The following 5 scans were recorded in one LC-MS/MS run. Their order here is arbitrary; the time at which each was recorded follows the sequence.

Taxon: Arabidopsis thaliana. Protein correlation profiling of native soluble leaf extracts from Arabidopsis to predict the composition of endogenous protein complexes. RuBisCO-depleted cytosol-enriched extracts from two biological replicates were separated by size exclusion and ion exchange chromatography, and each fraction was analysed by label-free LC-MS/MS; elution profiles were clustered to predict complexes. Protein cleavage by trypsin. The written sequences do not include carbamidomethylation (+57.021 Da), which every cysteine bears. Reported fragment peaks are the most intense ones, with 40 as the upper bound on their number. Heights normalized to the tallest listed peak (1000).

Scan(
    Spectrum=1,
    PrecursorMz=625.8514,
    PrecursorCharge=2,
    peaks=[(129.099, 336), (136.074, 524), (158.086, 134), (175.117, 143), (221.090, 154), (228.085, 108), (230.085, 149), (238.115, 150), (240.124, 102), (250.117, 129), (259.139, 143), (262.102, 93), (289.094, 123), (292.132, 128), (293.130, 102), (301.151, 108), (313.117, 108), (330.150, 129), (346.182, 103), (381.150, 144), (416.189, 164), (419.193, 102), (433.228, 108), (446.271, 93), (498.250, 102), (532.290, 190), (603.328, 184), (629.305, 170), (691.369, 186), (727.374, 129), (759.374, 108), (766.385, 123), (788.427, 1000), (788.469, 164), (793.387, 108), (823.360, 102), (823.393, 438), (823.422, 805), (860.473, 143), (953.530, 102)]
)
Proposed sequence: VSIKGYAVSGGGR
Estimated probability: 99%
Lower-ranked matches: none close
Identified fragments: imm Y = 136.074 | y1 = 175.117 | internal-GYA = 292.132 | internal-VSGG = 301.151 | y4 = 346.182 | y5-NH3 = 416.189 | y6 = 532.290 | y7 = 603.328 | y8 = 766.385 | y9 = 823.393
Retention time: 37.4 min

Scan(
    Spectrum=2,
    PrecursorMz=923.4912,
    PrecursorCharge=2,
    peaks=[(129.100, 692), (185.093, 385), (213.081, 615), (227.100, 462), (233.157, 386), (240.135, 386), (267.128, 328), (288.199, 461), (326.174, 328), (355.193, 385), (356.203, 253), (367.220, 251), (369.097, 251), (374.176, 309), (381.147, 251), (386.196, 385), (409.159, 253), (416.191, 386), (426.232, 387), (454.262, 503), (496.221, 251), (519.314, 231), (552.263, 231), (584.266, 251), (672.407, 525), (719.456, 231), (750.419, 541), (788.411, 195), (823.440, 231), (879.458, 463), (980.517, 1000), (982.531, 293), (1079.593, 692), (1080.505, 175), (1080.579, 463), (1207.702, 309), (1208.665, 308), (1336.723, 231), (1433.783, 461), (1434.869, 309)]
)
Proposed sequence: SLPDPEKVTEFVSELR
Estimated probability: 99%
Lower-ranked matches: none close
Identified fragments: y2 = 288.199 | internal-LPD = 326.174 | y6 = 750.419 | y14²⁺ = 823.440 | y7 = 879.458 | y8 = 980.517 | y9 = 1079.593 | y10 = 1207.702 | y11 = 1336.723 | y12 = 1433.783
Retention time: 80.8 min

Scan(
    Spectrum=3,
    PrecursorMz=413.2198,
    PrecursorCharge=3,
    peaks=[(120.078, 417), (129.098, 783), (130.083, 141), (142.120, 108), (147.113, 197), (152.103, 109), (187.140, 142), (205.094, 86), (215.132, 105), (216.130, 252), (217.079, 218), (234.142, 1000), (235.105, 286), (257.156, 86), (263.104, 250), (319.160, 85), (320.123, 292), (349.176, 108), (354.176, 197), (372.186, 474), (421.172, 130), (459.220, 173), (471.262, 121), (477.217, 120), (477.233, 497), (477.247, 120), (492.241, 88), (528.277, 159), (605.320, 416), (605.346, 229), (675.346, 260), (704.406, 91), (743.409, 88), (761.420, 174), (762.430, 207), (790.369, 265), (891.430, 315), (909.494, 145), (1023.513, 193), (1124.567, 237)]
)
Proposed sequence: LTDFGVKGADSK
Estimated probability: 99%
Lower-ranked matches: none close
Identified fragments: y1 = 147.113 | y2-H2O = 216.130 | y2 = 234.142 | internal-DFG = 320.123 | y3 = 349.176 | internal-KGAD = 372.186 | internal-TDFG = 421.172 | b4-H2O = 459.220 | b4 = 477.233 | y6 = 605.320 | y7 = 704.406 | b7-H2O = 743.409 | b7 = 761.420 | y10 = 1023.513 | y11 = 1124.567
Retention time: 34.6 min

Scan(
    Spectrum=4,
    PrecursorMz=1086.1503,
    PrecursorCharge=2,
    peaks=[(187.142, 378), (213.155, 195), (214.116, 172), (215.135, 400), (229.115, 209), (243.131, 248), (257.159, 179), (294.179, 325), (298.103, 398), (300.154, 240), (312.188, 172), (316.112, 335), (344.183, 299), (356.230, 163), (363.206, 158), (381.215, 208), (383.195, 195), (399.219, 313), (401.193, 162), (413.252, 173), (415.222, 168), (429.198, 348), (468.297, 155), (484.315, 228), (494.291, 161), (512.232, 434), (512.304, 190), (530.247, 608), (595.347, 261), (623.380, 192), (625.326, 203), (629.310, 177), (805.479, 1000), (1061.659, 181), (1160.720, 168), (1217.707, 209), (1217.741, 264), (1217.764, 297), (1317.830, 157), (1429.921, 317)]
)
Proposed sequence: TLEADIVIVGVGAKPLTSLFK
Estimated probability: 98%
Lower-ranked matches: none close
Identified fragments: a2 = 187.142 | b2 = 215.135 | y2 = 294.179 | internal-EAD-H2O = 298.103 | internal-ADI = 300.154 | internal-EAD = 316.112 | b3 = 344.183 | internal-VGAK = 356.230 | b4 = 415.222 | internal-LEAD = 429.198 | y4 = 494.291 | b5-H2O = 512.232 | b5 = 530.247 | y5 = 595.347 | b6-H2O = 625.326 | y7 = 805.479 | y11 = 1160.720 | y12 = 1217.741
Retention time: 90.1 min

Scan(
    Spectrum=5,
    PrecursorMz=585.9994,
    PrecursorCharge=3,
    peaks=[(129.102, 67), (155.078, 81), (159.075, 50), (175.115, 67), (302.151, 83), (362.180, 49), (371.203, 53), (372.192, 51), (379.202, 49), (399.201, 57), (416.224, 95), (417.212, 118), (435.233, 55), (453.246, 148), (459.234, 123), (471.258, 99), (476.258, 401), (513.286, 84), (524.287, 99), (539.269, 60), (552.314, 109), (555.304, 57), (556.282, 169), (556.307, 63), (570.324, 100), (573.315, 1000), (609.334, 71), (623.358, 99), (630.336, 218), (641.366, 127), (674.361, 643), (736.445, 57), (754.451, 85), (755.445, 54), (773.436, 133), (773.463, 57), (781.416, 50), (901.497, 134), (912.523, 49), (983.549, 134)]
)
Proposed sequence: EGGKVVALTGAVTPPGFR
Estimated probability: 99%
Lower-ranked matches: none close
Identified fragments: a2 = 159.075 | internal-PGF = 302.151 | y3-NH3 = 362.180 | b4 = 372.192 | y3 = 379.202 | internal-PPGF = 399.201 | b5-H2O = 453.246 | y4-NH3 = 459.234 | b5 = 471.258 | y4 = 476.258 | b6-H2O = 552.314 | y5-NH3 = 556.282 | b6 = 570.324 | y5 = 573.315 | b7-H2O = 623.358 | b7 = 641.366 | y6 = 674.361 | b8-H2O = 736.445 | b8 = 754.451 | y7 = 773.436 | y9 = 901.497 | b10 = 912.523 | b11 = 983.549
Retention time: 59.9 min